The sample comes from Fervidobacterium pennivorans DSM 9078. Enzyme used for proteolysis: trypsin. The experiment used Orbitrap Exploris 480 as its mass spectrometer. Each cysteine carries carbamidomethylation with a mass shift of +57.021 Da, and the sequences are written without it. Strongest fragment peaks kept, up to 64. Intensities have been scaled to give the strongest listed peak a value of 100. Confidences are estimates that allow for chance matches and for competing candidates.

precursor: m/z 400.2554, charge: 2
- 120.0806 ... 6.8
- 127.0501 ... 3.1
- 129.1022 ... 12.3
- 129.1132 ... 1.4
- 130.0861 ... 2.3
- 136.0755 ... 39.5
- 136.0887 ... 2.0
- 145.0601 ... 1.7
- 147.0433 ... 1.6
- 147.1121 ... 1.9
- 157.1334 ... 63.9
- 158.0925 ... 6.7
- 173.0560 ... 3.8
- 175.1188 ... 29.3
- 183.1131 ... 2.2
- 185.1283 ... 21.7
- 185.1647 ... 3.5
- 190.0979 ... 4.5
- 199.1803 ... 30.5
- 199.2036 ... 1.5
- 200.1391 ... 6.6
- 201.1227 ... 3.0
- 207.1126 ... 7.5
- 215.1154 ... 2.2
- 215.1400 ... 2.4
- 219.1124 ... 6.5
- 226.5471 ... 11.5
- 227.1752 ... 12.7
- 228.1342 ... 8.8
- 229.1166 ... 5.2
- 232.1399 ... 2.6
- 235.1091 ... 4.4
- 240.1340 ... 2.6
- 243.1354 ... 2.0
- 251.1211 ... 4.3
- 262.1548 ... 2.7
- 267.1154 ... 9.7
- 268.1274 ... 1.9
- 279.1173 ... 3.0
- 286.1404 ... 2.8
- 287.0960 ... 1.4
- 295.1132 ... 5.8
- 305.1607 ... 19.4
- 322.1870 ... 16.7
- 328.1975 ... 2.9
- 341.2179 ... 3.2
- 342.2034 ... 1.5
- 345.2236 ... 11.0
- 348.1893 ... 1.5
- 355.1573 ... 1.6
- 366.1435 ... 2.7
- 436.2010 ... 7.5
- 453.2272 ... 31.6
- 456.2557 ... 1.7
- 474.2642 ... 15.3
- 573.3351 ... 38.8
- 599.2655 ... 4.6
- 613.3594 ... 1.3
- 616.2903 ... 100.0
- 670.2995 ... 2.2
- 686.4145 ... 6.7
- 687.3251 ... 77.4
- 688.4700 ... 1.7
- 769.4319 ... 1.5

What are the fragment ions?
175.12 → y1 +R
232.14 → y2 +G
345.22 → y3 +I
474.26 → y4 +E
573.34 → y5 +V
686.41 → y6 +L
227.18 → b2 +LL
158.09 → y1-NH3
215.12 → y2-NH3
328.20 → y3-NH3
456.26 → y4-H2O
199.18 → a2
342.20 → internal-LVE
129.11 → Imm-R

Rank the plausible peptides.
LLVEIGR
Confidence: 0.99

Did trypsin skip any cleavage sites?
No missed sites.